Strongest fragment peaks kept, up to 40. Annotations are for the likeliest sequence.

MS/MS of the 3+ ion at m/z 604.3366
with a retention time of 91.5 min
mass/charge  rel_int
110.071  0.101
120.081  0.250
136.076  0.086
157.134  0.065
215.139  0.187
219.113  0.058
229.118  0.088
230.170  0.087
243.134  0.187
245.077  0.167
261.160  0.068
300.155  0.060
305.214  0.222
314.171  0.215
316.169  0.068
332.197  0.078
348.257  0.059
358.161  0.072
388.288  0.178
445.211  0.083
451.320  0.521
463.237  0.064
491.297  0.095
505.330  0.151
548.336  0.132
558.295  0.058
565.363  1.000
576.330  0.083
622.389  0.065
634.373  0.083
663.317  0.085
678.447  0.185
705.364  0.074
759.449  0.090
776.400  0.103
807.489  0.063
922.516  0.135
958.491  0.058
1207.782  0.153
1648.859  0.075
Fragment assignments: 120.08 F immonium, 215.14 a2+, 219.11 internal FA, 229.12 internal ID, 243.13 b2+, 245.08 internal DE, 261.16 internal LF, 300.16 internal AID, 305.21 intact tag, 314.17 b3+, 316.17 internal AML, 332.20 internal LFA, 358.16 internal IDE, 445.21 b4+, 451.32 y1+, 463.24 internal AMLF, 548.34 y2-NH3+, 558.30 b5+, 565.36 y2+, 678.45 y3+, 705.36 b6+, 776.40 b7+, 807.49 y4+, 922.52 y5+
First choice: LEAMLFAIDEINK(tmtpro)
Est. probability: 0.99
Mods: a TMTpro tag on K13
Formula: C76[13C]7H136N16[15N]2O24S
Calculated mass: 1809.9871 Da
Mass error: +0.5 ppm
Matched intensity: 73%
Bond coverage: 11 of 12
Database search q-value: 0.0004
Organism: Rattus norvegicus
Measured neutral mass: 1809.988 Da

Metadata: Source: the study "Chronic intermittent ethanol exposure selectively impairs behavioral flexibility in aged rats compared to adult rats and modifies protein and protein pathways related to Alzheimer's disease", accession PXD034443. Taxonomy: Rattus norvegicus. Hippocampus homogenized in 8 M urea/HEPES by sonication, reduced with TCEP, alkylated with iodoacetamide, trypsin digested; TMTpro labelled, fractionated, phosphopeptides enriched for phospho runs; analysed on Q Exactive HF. Recorded for this sample: material: hippocampus; time: young adult (8 weeks old at start); tmt mix: ethanol gavage and water gavage rats; fraction: 23. The protease used was trypsin. Acquisition instrument: Q Exactive HF.